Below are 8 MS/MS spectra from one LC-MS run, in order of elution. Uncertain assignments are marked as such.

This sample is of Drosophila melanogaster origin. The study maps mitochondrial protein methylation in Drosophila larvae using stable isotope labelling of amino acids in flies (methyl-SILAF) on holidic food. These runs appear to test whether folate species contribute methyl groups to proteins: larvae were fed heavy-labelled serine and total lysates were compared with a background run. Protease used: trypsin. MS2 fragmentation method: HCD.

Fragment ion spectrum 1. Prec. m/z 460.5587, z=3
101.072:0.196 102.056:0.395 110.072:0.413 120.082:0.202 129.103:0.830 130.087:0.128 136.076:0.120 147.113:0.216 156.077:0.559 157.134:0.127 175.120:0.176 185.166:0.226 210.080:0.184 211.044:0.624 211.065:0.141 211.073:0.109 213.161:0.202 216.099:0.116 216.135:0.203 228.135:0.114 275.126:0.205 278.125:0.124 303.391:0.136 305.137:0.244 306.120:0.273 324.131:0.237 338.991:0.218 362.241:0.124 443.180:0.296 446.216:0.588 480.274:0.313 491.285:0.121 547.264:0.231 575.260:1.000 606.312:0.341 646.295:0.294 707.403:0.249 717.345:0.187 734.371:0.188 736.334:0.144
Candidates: {"(fo)-RFNEAQDESKK": 0.85}
Annotated peaks:
101.072:0.196[imm. Q] 102.056:0.395[imm. E] 110.072:0.413[?] 120.082:0.202[imm. F] 129.103:0.830[y1-H2O] 130.087:0.128[y1-NH3] 136.076:0.120[?] 147.113:0.216[y1] 156.077:0.559[?] 157.134:0.127[?] 175.120:0.176[?] 185.166:0.226[?] 210.080:0.184[?] 211.044:0.624[?] 211.065:0.141[?] 211.073:0.109[?] 213.161:0.202[?] 216.099:0.116[?] 216.135:0.203[?] 228.135:0.114[?] 275.126:0.205[?] 278.125:0.124[?] 303.391:0.136[?] 305.137:0.244[?] 306.120:0.273[?] 324.131:0.237[?] 338.991:0.218[?] 362.241:0.124[y3] 443.180:0.296[?] 446.216:0.588[b3] 480.274:0.313[?] 491.285:0.121[y4] 547.264:0.231[a4] 575.260:1.000[b4] 606.312:0.341[y5] 646.295:0.294[b5] 707.403:0.249[?] 717.345:0.187[y6-NH3] 734.371:0.188[y6] 736.334:0.144[?]

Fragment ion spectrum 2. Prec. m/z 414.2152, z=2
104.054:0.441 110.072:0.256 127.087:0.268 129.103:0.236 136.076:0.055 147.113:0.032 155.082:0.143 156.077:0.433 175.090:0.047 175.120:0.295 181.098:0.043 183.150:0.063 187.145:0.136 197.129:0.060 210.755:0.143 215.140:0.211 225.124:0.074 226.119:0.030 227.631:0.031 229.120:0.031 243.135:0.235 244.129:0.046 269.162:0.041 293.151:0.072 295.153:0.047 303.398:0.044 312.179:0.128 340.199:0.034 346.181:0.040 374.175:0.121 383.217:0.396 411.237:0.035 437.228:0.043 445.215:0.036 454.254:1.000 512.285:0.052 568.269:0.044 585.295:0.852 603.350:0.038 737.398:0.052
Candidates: {"(fo)-TIMAAHR": 0.85}
Annotated peaks:
104.054:0.441[imm. M] 110.072:0.256[imm. H] 127.087:0.268[?] 129.103:0.236[?] 136.076:0.055[?] 147.113:0.032[?] 155.082:0.143[?] 156.077:0.433[?] 175.090:0.047[?] 175.120:0.295[y1] 181.098:0.043[?] 183.150:0.063[?] 187.145:0.136[?] 197.129:0.060[?] 210.755:0.143[?] 215.140:0.211[a2] 225.124:0.074[b2-H2O] 226.119:0.030[?] 227.631:0.031[y4++] 229.120:0.031[?] 243.135:0.235[b2] 244.129:0.046[?] 269.162:0.041[?] 293.151:0.072[y5++] 295.153:0.047[y2-NH3] 303.398:0.044[?] 312.179:0.128[y2] 340.199:0.034[?] 346.181:0.040[a3] 374.175:0.121[b3] 383.217:0.396[y3] 411.237:0.035[?] 437.228:0.043[y4-NH3] 445.215:0.036[b4] 454.254:1.000[y4] 512.285:0.052[?] 568.269:0.044[y5-NH3] 585.295:0.852[y5] 603.350:0.038[?] 737.398:0.052[?]

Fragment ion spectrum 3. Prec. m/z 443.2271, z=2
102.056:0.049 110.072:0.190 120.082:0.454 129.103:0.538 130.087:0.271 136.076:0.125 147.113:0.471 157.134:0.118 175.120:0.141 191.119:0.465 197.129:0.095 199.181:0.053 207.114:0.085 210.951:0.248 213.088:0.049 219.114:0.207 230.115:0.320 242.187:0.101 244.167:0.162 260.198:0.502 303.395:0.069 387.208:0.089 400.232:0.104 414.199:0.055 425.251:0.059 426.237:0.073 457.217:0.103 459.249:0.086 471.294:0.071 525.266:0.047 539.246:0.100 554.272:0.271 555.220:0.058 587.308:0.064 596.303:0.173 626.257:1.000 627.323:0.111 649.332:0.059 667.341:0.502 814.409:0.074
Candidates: {"AFAAGADIK, carrying a sodium ion in place of a proton (+21.982 Da) at an undetermined site": 0.90}
Annotated peaks:
102.056:0.049[?] 110.072:0.190[?] 120.082:0.454[imm. F] 129.103:0.538[y1-H2O] 130.087:0.271[y1-NH3] 136.076:0.125[?] 147.113:0.471[y1] 157.134:0.118[?] 175.120:0.141[?] 191.119:0.465[a2] 197.129:0.095[?] 199.181:0.053[?] 207.114:0.085[?] 210.951:0.248[?] 213.088:0.049[?] 219.114:0.207[b2] 230.115:0.320[?] 242.187:0.101[y2-H2O] 244.167:0.162[?] 260.198:0.502[y2] 303.395:0.069[?] 387.208:0.089[?] 400.232:0.104[?] 414.199:0.055[?] 425.251:0.059[?] 426.237:0.073[?] 457.217:0.103[?] 459.249:0.086[?] 471.294:0.071[?] 525.266:0.047[y5] 539.246:0.100[?] 554.272:0.271[?] 555.220:0.058[?] 587.308:0.064[?] 596.303:0.173[y6] 626.257:1.000[b7] 627.323:0.111[?] 649.332:0.059[y7-H2O] 667.341:0.502[y7] 814.409:0.074[y8]

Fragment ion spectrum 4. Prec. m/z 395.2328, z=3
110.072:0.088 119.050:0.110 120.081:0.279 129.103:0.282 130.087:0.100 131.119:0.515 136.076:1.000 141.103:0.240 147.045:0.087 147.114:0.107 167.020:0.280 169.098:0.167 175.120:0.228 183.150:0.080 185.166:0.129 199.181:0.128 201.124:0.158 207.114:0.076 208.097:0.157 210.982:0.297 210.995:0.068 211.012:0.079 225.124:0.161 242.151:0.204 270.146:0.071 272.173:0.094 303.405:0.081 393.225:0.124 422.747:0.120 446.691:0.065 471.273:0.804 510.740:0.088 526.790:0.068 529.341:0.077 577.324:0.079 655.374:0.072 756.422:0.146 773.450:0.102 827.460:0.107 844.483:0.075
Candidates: {"LQPATMIRPR with an M+1 precursor": 0.99}
Annotated peaks:
110.072:0.088[?] 119.050:0.110[?] 120.081:0.279[?] 129.103:0.282[?] 130.087:0.100[?] 131.119:0.515[?] 136.076:1.000[?] 141.103:0.240[?] 147.045:0.087[?] 147.114:0.107[?] 167.020:0.280[?] 169.098:0.167[?] 175.120:0.228[y1] 183.150:0.080[?] 185.166:0.129[?] 199.181:0.128[?] 201.124:0.158[?] 207.114:0.076[?] 208.097:0.157[?] 210.982:0.297[?] 210.995:0.068[?] 211.012:0.079[?] 225.124:0.161[b2-NH3] 242.151:0.204[b2] 270.146:0.071[internal PAT] 272.173:0.094[y2] 303.405:0.081[?] 393.225:0.124[?] 422.747:0.120[y7++] 446.691:0.065[?] 471.273:0.804[y8++] 510.740:0.088[?] 526.790:0.068[y9-NH3++] 529.341:0.077[?] 577.324:0.079[?] 655.374:0.072[y5-NH3] 756.422:0.146[y6-NH3] 773.450:0.102[y6] 827.460:0.107[y7-NH3] 844.483:0.075[y7]

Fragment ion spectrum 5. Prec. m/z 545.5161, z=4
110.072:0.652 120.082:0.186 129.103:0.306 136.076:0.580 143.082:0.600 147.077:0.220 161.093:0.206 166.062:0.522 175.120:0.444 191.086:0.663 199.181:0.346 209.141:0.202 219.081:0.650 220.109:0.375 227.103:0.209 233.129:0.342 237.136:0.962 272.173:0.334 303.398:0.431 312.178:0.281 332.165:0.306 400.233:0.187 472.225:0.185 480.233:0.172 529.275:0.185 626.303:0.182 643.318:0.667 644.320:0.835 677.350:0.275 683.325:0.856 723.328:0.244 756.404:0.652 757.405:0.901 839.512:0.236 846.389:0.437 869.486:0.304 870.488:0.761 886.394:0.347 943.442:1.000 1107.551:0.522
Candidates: {"VHPSHQC(cam)LYIPYGGQEHR with an M+1 precursor": 0.90}
Annotated peaks:
110.072:0.652[imm. H] 120.082:0.186[?] 129.103:0.306[?] 136.076:0.580[imm. Y] 143.082:0.600[?] 147.077:0.220[?] 161.093:0.206[?] 166.062:0.522[?] 175.120:0.444[y1] 191.086:0.663[?] 199.181:0.346[?] 209.141:0.202[a2] 219.081:0.650[?] 220.109:0.375[?] 227.103:0.209[?] 233.129:0.342[?] 237.136:0.962[b2] 272.173:0.334[?] 303.398:0.431[?] 312.178:0.281[y2] 332.165:0.306[?] 400.233:0.187[?] 472.225:0.185[y8++] 480.233:0.172[b8++] 529.275:0.185[?] 626.303:0.182[y5] 643.318:0.667[?] 644.320:0.835[?] 677.350:0.275[?] 683.325:0.856[y6] 723.328:0.244[internal PSHQC(cam)L] 756.404:0.652[?] 757.405:0.901[?] 839.512:0.236[?] 846.389:0.437[y7] 869.486:0.304[?] 870.488:0.761[?] 886.394:0.347[?] 943.442:1.000[y8] 1107.551:0.522[?]

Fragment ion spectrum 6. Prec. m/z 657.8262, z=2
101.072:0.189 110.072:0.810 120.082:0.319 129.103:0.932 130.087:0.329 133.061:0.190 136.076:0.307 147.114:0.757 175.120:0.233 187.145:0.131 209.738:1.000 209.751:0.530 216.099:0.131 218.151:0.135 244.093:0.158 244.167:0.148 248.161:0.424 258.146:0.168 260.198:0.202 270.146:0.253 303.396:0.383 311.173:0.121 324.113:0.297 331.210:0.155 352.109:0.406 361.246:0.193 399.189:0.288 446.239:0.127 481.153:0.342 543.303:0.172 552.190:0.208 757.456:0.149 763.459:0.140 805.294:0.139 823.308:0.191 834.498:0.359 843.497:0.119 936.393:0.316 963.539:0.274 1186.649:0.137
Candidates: {"C(pyrocam)AHEATTSLLTK": 0.70}
Annotated peaks:
101.072:0.189[?] 110.072:0.810[imm. H] 120.082:0.319[?] 129.103:0.932[y1-H2O] 130.087:0.329[y1-NH3] 133.061:0.190[?] 136.076:0.307[?] 147.114:0.757[y1] 175.120:0.233[?] 187.145:0.131[?] 209.738:1.000[?] 209.751:0.530[?] 216.099:0.131[?] 218.151:0.135[?] 244.093:0.158[?] 244.167:0.148[?] 248.161:0.424[y2] 258.146:0.168[?] 260.198:0.202[?] 270.146:0.253[?] 303.396:0.383[?] 311.173:0.121[?] 324.113:0.297[a3] 331.210:0.155[?] 352.109:0.406[b3] 361.246:0.193[y3] 399.189:0.288[?] 446.239:0.127[?] 481.153:0.342[b4] 543.303:0.172[?] 552.190:0.208[b5] 757.456:0.149[?] 763.459:0.140[y7] 805.294:0.139[?] 823.308:0.191[b8-H2O] 834.498:0.359[y8] 843.497:0.119[?] 936.393:0.316[b9-H2O] 963.539:0.274[y9] 1186.649:0.137[?]

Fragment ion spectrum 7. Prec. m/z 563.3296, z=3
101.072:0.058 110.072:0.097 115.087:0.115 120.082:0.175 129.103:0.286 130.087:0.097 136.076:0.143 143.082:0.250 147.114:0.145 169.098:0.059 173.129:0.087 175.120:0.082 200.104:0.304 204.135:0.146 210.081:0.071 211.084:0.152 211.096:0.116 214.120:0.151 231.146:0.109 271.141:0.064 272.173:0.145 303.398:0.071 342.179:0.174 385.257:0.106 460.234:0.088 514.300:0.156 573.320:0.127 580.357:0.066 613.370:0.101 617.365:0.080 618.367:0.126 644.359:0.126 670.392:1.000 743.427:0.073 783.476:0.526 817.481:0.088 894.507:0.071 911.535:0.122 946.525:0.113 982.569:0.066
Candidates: {"RPIRGELVTVNFTGK with an M+1 precursor": 0.80}
Annotated peaks:
101.072:0.058[?] 110.072:0.097[?] 115.087:0.115[?] 120.082:0.175[imm. F] 129.103:0.286[y1-H2O] 130.087:0.097[y1-NH3] 136.076:0.143[?] 143.082:0.250[?] 147.114:0.145[y1] 169.098:0.059[?] 173.129:0.087[?] 175.120:0.082[b3-H2O++] 200.104:0.304[?] 204.135:0.146[y2] 210.081:0.071[?] 211.084:0.152[?] 211.096:0.116[?] 214.120:0.151[?] 231.146:0.109[?] 271.141:0.064[?] 272.173:0.145[?] 303.398:0.071[?] 342.179:0.174[?] 385.257:0.106[?] 460.234:0.088[?] 514.300:0.156[?] 573.320:0.127[?] 580.357:0.066[b5] 613.370:0.101[?] 617.365:0.080[?] 618.367:0.126[b11++] 644.359:0.126[?] 670.392:1.000[?] 743.427:0.073[?] 783.476:0.526[?] 817.481:0.088[?] 894.507:0.071[?] 911.535:0.122[?] 946.525:0.113[?] 982.569:0.066[?]

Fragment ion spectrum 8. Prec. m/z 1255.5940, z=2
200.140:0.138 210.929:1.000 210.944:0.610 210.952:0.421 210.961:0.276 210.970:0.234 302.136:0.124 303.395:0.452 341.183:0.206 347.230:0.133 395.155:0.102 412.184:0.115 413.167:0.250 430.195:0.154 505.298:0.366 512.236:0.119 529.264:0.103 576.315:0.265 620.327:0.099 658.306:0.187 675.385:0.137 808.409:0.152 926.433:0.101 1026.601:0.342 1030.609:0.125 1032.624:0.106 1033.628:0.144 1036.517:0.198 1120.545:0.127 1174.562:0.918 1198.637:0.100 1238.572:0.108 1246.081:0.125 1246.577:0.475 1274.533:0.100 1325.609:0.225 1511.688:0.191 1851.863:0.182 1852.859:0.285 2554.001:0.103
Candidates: {"QVSDVEPDKWSSDVETSDGTSIK with an M+1 precursor": 0.99}
Annotated peaks:
200.140:0.138[a2] 210.929:1.000[?] 210.944:0.610[?] 210.952:0.421[?] 210.961:0.276[?] 210.970:0.234[?] 302.136:0.124[internal VSD] 303.395:0.452[?] 341.183:0.206[internal PDK] 347.230:0.133[y3] 395.155:0.102[?] 412.184:0.115[b4-H2O] 413.167:0.250[b4-NH3] 430.195:0.154[b4] 505.298:0.366[y5] 512.236:0.119[b5-NH3] 529.264:0.103[b5] 576.315:0.265[?] 620.327:0.099[y6] 658.306:0.187[b6] 675.385:0.137[?] 808.409:0.152[y8] 926.433:0.101[y17++] 1026.601:0.342[?] 1030.609:0.125[?] 1032.624:0.106[?] 1033.628:0.144[?] 1036.517:0.198[y10] 1120.545:0.127[?] 1174.562:0.918[?] 1198.637:0.100[?] 1238.572:0.108[y12] 1246.081:0.125[p-H2O++] 1246.577:0.475[p-NH3++] 1274.533:0.100[?] 1325.609:0.225[y13] 1511.688:0.191[y14] 1851.863:0.182[y17] 1852.859:0.285[y17 isotope] 2554.001:0.103[?]